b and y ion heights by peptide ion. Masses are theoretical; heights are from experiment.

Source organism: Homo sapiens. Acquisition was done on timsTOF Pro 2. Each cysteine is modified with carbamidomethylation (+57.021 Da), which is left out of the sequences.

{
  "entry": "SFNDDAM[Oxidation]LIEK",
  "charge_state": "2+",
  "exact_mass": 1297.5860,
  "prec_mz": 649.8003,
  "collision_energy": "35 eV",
  "mz_values": [1064.493, 950.450, 720.396, 502.324, 835.423, 649.359, 235.108, 389.239, 464.178, 276.155, 349.151, 650.242, 797.277, 579.205, 910.361, 1152.488, 1211.561, 1023.445],
  "intensity_values": [1000, 658, 520, 499, 459, 295, 228, 225, 210, 165, 165, 74, 70, 47, 46, 32, 17, 16],
  "ion": ["y9", "y8", "y6", "y4", "y7", "y5", "b2", "y3", "b4", "y2", "b3", "b6", "b7", "b5", "b8", "b10", "y10", "b9"]
}

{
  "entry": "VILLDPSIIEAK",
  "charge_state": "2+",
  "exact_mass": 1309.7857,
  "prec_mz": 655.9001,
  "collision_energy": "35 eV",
  "mz_values": [757.445, 326.244, 460.277, 439.328, 573.361, 660.393, 985.556, 851.524, 554.355, 1098.641, 872.472],
  "intensity_values": [1000, 627, 542, 477, 477, 477, 435, 312, 300, 296, 219],
  "ion": ["y7", "b3", "y4", "b4", "y5", "y6", "y9", "b8", "b5", "y10", "y8"]
}

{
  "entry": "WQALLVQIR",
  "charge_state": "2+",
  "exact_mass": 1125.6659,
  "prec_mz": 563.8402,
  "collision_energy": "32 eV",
  "mz_values": [812.535, 741.498, 315.145, 288.203, 499.266, 386.182, 940.594, 515.330, 416.262, 612.350, 628.414],
  "intensity_values": [1000, 879, 858, 660, 660, 515, 410, 370, 349, 244, 178],
  "ion": ["y7", "y6", "b2", "y2", "b4", "b3", "y8", "y4", "y3", "b5", "y5"]
}

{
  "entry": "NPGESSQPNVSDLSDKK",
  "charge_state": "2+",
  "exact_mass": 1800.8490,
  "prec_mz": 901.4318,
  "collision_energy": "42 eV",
  "mz_values": [792.410, 705.378, 477.267, 1102.574, 398.167, 1590.761, 572.231, 485.199, 700.290, 1212.513, 1010.454],
  "intensity_values": [1000, 954, 947, 854, 749, 735, 715, 669, 583, 497, 477],
  "ion": ["y7", "y6", "y4", "y10", "b4", "y15", "b6", "b5", "b7", "b12", "b10"]
}

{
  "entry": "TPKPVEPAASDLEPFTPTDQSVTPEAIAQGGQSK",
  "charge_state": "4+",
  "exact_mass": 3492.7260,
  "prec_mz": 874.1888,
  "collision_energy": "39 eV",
  "mz_values": [543.283, 1337.646, 604.305, 547.280, 652.366, 716.870, 820.456, 840.928, 668.343, 891.493, 675.342, 859.463, 1201.098, 593.807, 907.450, 1105.037, 1080.034, 327.203, 1335.679, 788.426, 997.491, 1093.552, 523.324, 476.246, 1085.559, 1206.636, 1186.606],
  "intensity_values": [1000, 984, 912, 896, 886, 871, 839, 813, 798, 767, 730, 689, 663, 653, 643, 601, 591, 544, 523, 508, 492, 477, 471, 363, 306, 301, 264],
  "ion": ["y11 2+", "y26 2+", "y6", "b11 2+", "b6", "b14 2+", "b8", "b16 2+", "b13 2+", "b9", "y7", "y9", "y23 2+", "y12 2+", "y18 2+", "b21 2+", "y21 2+", "b3", "b13", "y8", "b19 2+", "b11", "b5", "y5", "y11", "b12", "y12"]
}